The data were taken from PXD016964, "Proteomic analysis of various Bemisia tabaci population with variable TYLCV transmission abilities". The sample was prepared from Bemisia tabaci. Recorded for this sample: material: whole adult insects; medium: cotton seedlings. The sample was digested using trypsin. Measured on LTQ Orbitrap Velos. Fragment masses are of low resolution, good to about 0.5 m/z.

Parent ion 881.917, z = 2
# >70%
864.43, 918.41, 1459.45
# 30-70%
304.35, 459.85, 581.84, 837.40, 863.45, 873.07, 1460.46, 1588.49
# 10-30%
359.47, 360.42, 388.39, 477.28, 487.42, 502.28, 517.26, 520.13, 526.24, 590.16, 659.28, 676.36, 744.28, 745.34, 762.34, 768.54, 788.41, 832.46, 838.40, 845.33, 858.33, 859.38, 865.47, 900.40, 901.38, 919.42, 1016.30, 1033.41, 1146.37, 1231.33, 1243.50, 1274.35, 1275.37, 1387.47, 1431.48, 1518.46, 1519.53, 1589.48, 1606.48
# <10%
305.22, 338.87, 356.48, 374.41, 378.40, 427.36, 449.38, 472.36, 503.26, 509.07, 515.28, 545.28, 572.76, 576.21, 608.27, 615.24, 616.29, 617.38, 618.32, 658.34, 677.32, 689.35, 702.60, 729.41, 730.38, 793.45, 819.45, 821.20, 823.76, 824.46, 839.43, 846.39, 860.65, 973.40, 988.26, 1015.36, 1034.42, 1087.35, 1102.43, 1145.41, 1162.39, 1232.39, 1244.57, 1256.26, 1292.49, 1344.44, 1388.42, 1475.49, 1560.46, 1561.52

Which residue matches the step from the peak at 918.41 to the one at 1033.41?
Between the peaks lies a gap of 115.00, matching aspartate (D), for which the residue mass is 115.03.

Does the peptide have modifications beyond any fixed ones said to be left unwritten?
Negative.

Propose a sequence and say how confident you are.
VQMIEEDLERSEER
ID confidence: 0.99

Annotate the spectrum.
304.35 [y(2)] | 520.13 [y(4)] | 676.36 [y(5)] | 918.41 [y(7)] | 459.85 [y(7)++] | 1033.41 [y(8)] | 517.26 [y(8)++] | 1162.39 [y(9)] | 581.84 [y(9)++] | 768.54 [y(12)++] | 832.46 [y(13)++] | 472.36 [b(4)] | 845.33 [b(7)] | 1087.35 [b(9)] | 1243.50 [b(10)] | 1459.45 [b(12)] | 1588.49 [b(13)] | 658.34 [y(5)-H2O] | 659.28 [y(5)-NH3] | 900.40 [y(7)-H2O] | 1015.36 [y(8)-H2O] | 1016.30 [y(8)-NH3] | 1145.41 [y(9)-NH3] | 873.07 [parent-H2O++] | 677.32 [y(5) 13C] | 846.39 [b(7) 13C] | 919.42 [y(7) 13C] | 1034.42 [y(8) 13C] | 1244.57 [b(10) 13C] | 1460.46 [b(12) 13C] | 1589.48 [b(13) 13C]